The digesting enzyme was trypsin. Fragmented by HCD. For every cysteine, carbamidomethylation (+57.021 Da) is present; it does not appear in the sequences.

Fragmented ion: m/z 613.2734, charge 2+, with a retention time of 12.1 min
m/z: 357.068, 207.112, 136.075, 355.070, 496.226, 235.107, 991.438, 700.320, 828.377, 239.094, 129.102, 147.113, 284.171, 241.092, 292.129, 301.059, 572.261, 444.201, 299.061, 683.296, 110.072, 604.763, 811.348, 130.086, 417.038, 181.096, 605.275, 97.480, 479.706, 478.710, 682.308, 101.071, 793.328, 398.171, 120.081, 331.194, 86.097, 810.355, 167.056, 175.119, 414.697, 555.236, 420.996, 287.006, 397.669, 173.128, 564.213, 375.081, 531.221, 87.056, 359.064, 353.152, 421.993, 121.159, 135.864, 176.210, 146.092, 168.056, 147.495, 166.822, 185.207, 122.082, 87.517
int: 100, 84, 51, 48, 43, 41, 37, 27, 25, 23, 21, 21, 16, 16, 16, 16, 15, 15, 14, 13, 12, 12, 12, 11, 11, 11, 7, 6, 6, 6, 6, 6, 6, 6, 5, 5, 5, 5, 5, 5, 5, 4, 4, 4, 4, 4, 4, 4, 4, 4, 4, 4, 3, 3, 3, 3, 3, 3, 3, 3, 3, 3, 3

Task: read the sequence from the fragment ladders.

The precursor is at m/z 613.2734, its charge is 2+, and its neutral mass is 1224.532 Da.

The y series is read from the C-terminus and starts from water plus a proton (19.018):
y1 147.113: +128.095 = K
y2 284.171: +137.058 = H
y3 444.201: +160.030 = C(+57.02)
y4 572.261: +128.060 = Q
y5 700.320: +128.059 = Q
y6 828.377: +128.057 = Q
y7 991.438: +163.061 = Y
Last y ion to whole peptide (MH+): 234.10 = tentatively A + Y, or F + S, or H + P, order unknown

b series, reading in from the N-terminus, initial value a proton (1.007):
b2 235.107: +234.100 = tentatively A + Y, or F + S, or H + P, order unknown
b3 398.171: +163.064 = Y

Together the steps give <234.100>YQQQCHK, with each open stretch written as its mass.

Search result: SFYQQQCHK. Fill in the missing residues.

SF weighs 234.100, for the gap of 234.100.
The whole peptide comes to 1224.535 Da, against 1224.532 measured.

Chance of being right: 99%
Explained peaks: 147.113 = y1 | 284.171 = y2 | 444.201 = y3 | 572.261 = y4 | 700.320 = y5 | 828.377 = y6 | 414.697 = y6²⁺ | 991.438 = y7 | 496.226 = y7²⁺ | 235.107 = b2 | 398.171 = b3 | 129.102 = y1-H2O | 130.086 = y1-NH3 | 555.236 = y4-NH3 | 683.296 = y5-NH3 | 811.348 = y6-NH3 | 531.221 = b8-H2O²⁺ | 207.112 = a2 | 604.763 = p-NH3²⁺ | 292.129 = int YQ | 101.071 = immonium Q | 110.072 = immonium H | 120.081 = immonium F | 136.075 = immonium Y